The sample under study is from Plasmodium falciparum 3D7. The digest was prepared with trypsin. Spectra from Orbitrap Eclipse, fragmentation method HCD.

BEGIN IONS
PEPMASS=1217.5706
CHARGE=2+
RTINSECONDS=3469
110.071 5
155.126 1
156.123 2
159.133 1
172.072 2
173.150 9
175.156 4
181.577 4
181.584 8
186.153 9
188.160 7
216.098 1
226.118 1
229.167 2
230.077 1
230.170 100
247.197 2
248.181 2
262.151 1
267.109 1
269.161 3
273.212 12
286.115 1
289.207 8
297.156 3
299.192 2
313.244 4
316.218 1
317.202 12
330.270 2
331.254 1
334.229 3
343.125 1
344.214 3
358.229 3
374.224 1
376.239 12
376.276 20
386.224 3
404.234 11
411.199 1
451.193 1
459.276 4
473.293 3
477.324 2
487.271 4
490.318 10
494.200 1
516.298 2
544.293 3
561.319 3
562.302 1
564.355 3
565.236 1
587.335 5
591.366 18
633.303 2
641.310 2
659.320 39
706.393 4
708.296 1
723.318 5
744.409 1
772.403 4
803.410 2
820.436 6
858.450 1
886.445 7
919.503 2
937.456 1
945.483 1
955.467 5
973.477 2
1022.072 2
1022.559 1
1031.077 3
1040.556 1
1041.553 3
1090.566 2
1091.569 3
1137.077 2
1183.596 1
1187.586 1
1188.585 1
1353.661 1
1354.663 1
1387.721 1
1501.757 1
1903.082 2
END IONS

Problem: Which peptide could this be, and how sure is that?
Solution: (tmt)-SSM(ox)GDINS(ph)INGNVNDTNK(tmt)
Confidence: 99%

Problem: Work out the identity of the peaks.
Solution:
* 376.276 = y1
* 490.318 = y2
* 591.366 = y3
* 706.393 = y4
* 820.436 = y5
* 919.503 = y6
* 1090.566 = y8
* 317.202 = b1
* 404.234 = b2
* 723.318 = b5
* 473.293 = y2-17
* 803.410 = y5-17
* 1187.586 = y9-17
* 386.224 = b2-18
* 487.271 = b3-64
* 544.293 = b4-64
* 659.320 = b5-64
* 772.403 = b6-64
* 886.445 = b7-64
* 289.207 = a1
* 376.239 = a2
* 286.115 = internal NGN
* 230.170 = whole tag
* 1091.569 = y8 isotope
* 1188.585 = y9-17 isotope

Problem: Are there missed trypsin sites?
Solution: There are none.

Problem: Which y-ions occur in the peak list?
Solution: y1, y2, y3, y4, y5, y6 and y8.

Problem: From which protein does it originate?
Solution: Uncharacterized protein (PF3D7_1013200, Q8IJR3), residues 52 to 69.

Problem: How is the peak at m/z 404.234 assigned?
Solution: The peak at m/z 404.234 is the ion b2, which here means the first 2 residues (SS), charge 1+.